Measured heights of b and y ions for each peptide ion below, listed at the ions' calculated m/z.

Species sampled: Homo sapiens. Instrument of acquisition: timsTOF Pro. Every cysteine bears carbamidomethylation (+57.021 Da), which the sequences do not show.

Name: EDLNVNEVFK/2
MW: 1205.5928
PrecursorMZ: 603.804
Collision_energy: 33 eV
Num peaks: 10
245.077 61 b2
294.181 28 y2
393.250 51 y3
472.204 34 b4
522.292 33 y4
571.272 54 b5
636.335 12 y5
735.404 43 y6
849.446 100 y7
962.531 57 y8

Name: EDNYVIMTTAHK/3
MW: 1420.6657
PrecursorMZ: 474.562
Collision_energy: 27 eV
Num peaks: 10
359.120 51 b3
401.218 100 y7^2
522.183 60 b4
532.284 66 y9^2
557.304 75 y5
621.251 66 b5
688.345 37 y6
801.429 48 y7
900.497 19 y8
1292.630 8 y11

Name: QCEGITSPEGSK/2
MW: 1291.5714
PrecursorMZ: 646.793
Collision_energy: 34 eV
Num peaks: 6
517.262 100 y5
604.294 46 y6
705.341 53 y7
818.425 51 y8
875.447 17 y9
1004.490 29 y10

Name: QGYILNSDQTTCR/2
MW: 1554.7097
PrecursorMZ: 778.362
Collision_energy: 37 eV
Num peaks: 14
335.150 66 y2
349.151 26 b3
436.197 56 y3
462.235 55 b4
537.245 49 y4
575.319 6 b5
665.304 39 y5
776.394 28 b7
780.331 55 y6
867.362 42 y7
981.405 100 y8
1094.490 45 y9
1120.527 41 b10
1207.574 36 y10

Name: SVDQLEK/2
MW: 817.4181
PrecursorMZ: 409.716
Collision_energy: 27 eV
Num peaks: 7
276.155 14 y2
302.135 15 b3
430.193 11 b4
517.298 17 y4
632.325 100 y5
672.320 17 b6
731.393 9 y6

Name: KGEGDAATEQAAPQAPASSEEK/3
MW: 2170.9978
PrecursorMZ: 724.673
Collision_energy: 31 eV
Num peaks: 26
374.180 42 y7^2
430.193 46 b9^2
494.223 55 b10^2
522.254 58 y10^2
529.741 29 b11^2
557.772 76 y11^2
558.252 31 b6
565.260 45 b12^2
579.262 37 y5
629.289 53 b7
650.299 52 y6
657.320 57 y13^2
713.334 35 b15^2
730.337 78 b8
747.352 47 y7
807.884 62 y16^2
818.389 32 y8
859.379 45 b9
929.427 29 y19^2
946.448 34 y9
987.438 36 b10
1043.500 73 y10
1058.475 23 b11
1114.537 89 y11
1129.512 100 b12
1425.661 32 b15

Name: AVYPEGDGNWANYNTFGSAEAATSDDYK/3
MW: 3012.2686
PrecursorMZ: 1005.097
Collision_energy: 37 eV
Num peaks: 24
310.176 82 y2
334.176 71 b3
540.230 75 y4
560.271 31 b5
607.762 100 y12^2
627.262 41 y5
681.296 11 y13^2
728.310 63 y6
731.820 61 y14^2
732.320 31 b7
788.842 66 y15^2
789.341 58 b8
799.347 51 y7
870.373 67 y16^2
870.384 34 y8
903.384 44 b9
999.427 81 y9
1070.464 37 y10
1089.464 31 b10
1157.496 71 y11
1160.501 42 b11
1214.517 38 y12
1340.557 55 y25^2
1361.586 41 y13

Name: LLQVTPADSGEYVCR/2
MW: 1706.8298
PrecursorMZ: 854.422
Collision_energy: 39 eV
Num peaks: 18
227.175 63 b2
335.150 46 y2
355.234 62 b3
434.218 68 y3
454.302 90 b4
555.350 59 b5
597.281 46 y4
723.440 29 b7
726.324 37 y5
783.345 42 y6
870.377 37 y7
925.499 40 b9
985.404 49 y8
1056.442 26 y9
1153.494 100 y10
1254.542 65 y11
1353.610 35 y12
1481.669 44 y13

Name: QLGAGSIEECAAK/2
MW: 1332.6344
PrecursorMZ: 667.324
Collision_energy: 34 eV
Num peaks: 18
242.150 60 b2
289.187 52 y3
299.171 42 b3
370.208 44 b4
449.218 63 y4
578.260 53 y5
627.346 23 b7
707.303 100 y6
756.389 53 b8
820.387 97 y7
885.431 35 b9
907.419 57 y8
964.440 51 y9
1035.478 32 y10
1045.462 20 b10
1092.499 85 y11
1187.536 9 b12
1205.583 16 y12

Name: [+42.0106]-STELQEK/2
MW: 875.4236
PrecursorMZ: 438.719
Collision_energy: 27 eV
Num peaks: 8
231.098 21 b2
276.155 44 y2
404.214 25 y3
473.224 4 b4
517.298 16 y4
601.283 5 b5
646.341 100 y5
747.388 30 y6

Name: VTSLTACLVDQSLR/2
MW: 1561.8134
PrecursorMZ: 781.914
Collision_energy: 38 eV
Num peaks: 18
201.123 24 b2
288.155 46 b3
375.235 35 y3
401.239 56 b4
502.287 57 b5
503.294 46 y4
573.324 26 b6
618.321 100 y5
717.389 95 y6
733.355 5 b7
830.473 94 y7
846.439 25 b8
945.507 24 b9
990.504 67 y8
1061.541 46 y9
1162.589 76 y10
1188.593 66 b11
1362.705 54 y12

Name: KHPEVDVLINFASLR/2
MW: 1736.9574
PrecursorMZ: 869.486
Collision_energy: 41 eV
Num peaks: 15
266.161 64 b2
492.257 38 b4
591.325 88 b5
706.352 100 b6
707.383 47 y6
805.420 93 b7
820.468 64 y7
918.504 44 b8
933.552 73 y8
1031.588 28 b9
1032.620 27 y9
1147.647 44 y10
1246.715 59 y11
1375.758 48 y12
1472.811 62 y13

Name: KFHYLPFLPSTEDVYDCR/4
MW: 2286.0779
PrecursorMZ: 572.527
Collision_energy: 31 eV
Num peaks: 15
335.150 74 y2
413.230 42 b3
450.177 61 y3
523.795 100 b8^2
572.321 80 b9^2
613.240 89 y4
666.361 43 b11^2
689.377 68 b5
712.308 44 y5
786.430 36 b6
827.335 44 y6
956.378 73 y7
1046.582 38 b8
1144.458 56 y9
1241.510 45 y10